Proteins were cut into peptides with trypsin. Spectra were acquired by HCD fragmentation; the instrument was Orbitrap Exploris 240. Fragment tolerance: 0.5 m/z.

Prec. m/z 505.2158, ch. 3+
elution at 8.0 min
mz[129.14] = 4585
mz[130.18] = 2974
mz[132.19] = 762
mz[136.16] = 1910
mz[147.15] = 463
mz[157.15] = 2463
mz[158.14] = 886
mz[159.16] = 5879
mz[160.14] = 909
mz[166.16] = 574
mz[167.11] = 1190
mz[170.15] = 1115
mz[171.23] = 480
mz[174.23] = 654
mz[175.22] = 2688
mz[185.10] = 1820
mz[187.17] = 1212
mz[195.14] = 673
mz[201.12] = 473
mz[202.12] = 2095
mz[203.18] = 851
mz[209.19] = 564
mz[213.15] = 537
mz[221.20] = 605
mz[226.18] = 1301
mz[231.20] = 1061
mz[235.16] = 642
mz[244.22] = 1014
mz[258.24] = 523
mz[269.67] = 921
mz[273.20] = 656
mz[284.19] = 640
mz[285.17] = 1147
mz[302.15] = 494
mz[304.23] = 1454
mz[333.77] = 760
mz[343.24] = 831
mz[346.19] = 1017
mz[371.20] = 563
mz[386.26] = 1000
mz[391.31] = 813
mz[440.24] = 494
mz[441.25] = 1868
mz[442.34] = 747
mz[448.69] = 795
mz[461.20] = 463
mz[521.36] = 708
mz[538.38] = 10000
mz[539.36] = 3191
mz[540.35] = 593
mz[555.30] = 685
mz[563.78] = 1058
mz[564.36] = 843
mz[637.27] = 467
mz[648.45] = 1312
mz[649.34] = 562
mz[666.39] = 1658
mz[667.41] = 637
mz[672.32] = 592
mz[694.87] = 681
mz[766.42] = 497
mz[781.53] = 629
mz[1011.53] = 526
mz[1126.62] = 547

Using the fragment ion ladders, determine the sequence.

The precursor's neutral mass is 1512.626 Da, given m/z 505.2158 and charge 3+.

With water plus a proton (19.018) as the starting point, the y ladder from the C-terminus reads:
y1 175.22: +156.20 = R
y2 304.23: +129.01 = E
y3 441.25: +137.02 = H
y4 538.38: +97.13 = P
y5 666.39: +128.01 = K/Q
y6 781.53: +115.14 = D
y8 1011.53: +230.00 = perhaps D + D, or E + T, or M + V (order unknown)
y9 1126.62: +115.09 = D
From the end of the y ladder to the whole peptide (MH+): 387.01 = an unresolved gap

The steps fix {387.01}D{230.00}D(K/Q)PHER, where a mass stands for residues that they leave open.

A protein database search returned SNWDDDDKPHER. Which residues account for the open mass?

The gap of 387.01 is SNW, calculated 387.154.
The gap of 230.00 is DD, calculated 230.054.
Its calculated mass is 1512.623 Da, and the precursor gives 1512.626.

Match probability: 0.99
Ion assignments: 175.22: y1 +R | 304.23: y2 +E | 441.25: y3 +H | 221.20: y3^2 | 538.38: y4 +P | 269.67: y4^2 | 666.39: y5 +K | 333.77: y5^2 | 781.53: y6 +D | 391.31: y6^2 | 448.69: y7^2 +D | 1011.53: y8 +D | 1126.62: y9 +D | 563.78: y9^2 | 202.12: b2 +SN | 157.15: y1-H2O | 521.36: y4-NH3 | 185.10: b2-NH3 | 371.20: b3-NH3 | 174.23: a2 | 648.45: y5-H2O or y10-NH3^2 | 159.16: immonium W | 442.34: y3 iso1 | 539.36: y4 iso1 | 667.41: y5 iso1